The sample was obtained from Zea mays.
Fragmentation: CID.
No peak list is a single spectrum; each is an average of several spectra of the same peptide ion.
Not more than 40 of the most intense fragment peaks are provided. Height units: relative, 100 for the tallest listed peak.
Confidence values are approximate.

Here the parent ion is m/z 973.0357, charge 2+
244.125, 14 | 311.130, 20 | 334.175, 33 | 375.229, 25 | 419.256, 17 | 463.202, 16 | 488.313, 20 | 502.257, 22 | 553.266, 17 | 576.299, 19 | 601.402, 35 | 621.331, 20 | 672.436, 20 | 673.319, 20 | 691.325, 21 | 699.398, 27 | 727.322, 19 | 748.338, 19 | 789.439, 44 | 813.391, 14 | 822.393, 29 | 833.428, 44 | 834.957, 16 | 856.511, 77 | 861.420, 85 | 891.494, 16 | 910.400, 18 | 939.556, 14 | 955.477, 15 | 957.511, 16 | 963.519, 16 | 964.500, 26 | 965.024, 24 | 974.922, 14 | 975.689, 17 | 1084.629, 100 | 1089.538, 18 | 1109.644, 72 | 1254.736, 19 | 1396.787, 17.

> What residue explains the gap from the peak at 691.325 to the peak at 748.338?
The residue matching the gap of 57.013 is glycine (G), residue mass 57.021.

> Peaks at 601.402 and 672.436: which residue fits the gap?
The separation is 71.034, consistent with alanine (A) at residue mass 71.037.

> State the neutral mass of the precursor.
Using (m/z − 1.00728) × 2, the mass is 1944.057 Da.

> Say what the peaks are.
{"375.23": "y_3 +LSR", "488.31": "y_4 +L", "601.40": "y_5 +I", "672.44": "y_6 +A", "856.51": "y_8 +PS", "1084.63": "y_10 +LD", "1254.74": "y_12 +GI", "834.96": "y_16²⁺", "891.49": "y_17²⁺ +L", "334.18": "b_3 +YLG", "576.30": "b_5 +LE", "691.33": "b_6 +N[+0.9840]", "748.34": "b_7 +G", "861.42": "b_8 +I", "1089.54": "b_10 +LD", "673.32": "b_6-H2O", "833.43": "a_8", "964.50": "p-NH3²⁺"}

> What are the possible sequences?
{"YLGLEN[+0.9840]GILDPSAILLSR": 0.99}